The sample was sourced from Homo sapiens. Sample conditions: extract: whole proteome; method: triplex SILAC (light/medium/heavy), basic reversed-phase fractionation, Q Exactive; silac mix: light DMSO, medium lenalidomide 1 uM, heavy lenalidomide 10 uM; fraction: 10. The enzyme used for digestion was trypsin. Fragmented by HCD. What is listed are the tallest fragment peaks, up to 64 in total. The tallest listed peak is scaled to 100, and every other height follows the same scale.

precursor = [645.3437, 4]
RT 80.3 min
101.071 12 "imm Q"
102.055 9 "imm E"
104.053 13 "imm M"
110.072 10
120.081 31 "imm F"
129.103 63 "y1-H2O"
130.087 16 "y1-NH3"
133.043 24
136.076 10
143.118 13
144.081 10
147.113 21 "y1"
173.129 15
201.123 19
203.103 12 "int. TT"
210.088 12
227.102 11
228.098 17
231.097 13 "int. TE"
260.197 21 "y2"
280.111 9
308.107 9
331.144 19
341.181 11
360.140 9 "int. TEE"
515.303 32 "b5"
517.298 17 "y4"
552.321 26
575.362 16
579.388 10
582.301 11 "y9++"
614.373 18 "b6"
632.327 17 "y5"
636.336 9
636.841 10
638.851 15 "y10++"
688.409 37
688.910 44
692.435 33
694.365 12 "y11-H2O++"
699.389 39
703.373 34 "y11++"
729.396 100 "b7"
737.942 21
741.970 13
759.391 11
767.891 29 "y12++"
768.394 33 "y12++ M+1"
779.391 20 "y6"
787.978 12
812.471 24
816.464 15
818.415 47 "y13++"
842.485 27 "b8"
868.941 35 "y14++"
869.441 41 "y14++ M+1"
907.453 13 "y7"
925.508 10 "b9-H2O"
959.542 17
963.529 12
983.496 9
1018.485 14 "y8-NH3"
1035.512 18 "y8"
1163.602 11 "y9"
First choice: KLAAMVDITTEELKQQFDQEIK
P(correct): 0.99
Lower-ranked matches: none found
Modified residues: none; Elemental formula: C113H188N28O38S; Mass error: +3.8 ppm; Matched intensity: 59%; Bond coverage: 16 of 21; Protein: Interleukin-1 receptor-associated kinase 4 (IRAK4, Q9NWZ3); Neutral mass: 2577.346 Da